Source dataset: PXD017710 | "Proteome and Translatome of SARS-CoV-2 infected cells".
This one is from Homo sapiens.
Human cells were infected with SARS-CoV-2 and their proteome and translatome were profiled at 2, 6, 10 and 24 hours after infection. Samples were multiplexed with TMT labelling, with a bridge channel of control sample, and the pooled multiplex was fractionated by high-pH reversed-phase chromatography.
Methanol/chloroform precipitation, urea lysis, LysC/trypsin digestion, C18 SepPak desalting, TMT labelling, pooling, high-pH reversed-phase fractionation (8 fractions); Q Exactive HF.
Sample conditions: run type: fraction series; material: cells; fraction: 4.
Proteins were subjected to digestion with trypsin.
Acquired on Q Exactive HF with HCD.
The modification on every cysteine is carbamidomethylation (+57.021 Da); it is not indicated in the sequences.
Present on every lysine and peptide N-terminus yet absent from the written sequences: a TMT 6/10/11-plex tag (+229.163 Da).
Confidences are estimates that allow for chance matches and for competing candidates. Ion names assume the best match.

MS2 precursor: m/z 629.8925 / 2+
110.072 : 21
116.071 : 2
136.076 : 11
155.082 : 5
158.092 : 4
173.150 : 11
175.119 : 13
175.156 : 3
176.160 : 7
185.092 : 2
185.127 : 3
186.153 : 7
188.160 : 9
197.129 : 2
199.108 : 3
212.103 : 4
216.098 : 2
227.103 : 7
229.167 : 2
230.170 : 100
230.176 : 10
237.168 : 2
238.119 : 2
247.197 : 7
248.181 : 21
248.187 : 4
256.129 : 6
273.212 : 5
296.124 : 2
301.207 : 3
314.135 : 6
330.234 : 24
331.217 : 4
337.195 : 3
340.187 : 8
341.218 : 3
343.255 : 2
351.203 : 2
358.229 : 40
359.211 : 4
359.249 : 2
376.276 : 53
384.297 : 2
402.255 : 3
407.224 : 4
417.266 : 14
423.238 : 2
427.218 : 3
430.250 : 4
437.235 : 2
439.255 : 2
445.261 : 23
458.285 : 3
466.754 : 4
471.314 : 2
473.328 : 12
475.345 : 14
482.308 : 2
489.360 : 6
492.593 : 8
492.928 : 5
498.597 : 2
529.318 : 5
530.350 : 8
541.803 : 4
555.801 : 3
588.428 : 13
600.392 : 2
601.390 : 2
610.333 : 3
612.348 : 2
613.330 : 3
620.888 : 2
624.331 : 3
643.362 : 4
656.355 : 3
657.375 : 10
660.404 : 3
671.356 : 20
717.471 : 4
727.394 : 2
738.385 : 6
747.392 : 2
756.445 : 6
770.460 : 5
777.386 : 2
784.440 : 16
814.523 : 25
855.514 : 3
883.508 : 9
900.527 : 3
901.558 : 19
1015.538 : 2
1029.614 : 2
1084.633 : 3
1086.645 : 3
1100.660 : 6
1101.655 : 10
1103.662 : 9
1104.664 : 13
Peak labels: y1 +K (376.276) | y2 +V (475.345) | y3 +L (588.428) | y4 +E (717.471) | y5 +P (814.523) | y6 +S (901.558) | b1 +Q (358.229) | b2 +S (445.261) | b4 +PE (671.356) | b5 +L (784.440) | b6 +V (883.508) | y1-NH3 (359.249) | a1 (330.234) | a2 (417.266) | a4 (643.362) | a5 (756.445) | a6 (855.514) | p-H2O++ (620.888) | internal SPE-H2O (296.124) | internal SPE (314.135) | internal PEL (340.187) | internal SPEL (427.218) | internal PELV (439.255) | cleaved tag (230.170)
Call: QSPELVK
Match confidence: 0.99
PTMs: only the fixed ones
Molecular formula: C51[13C]8H101N11[15N]2O16
Error: +0.5 ppm
Backbone bonds with an ion: 6 of 6
Protein: Protein OS-9 (OS9, Q13438)
Protein positions: 508-514
Measured neutral mass: 1257.770 Da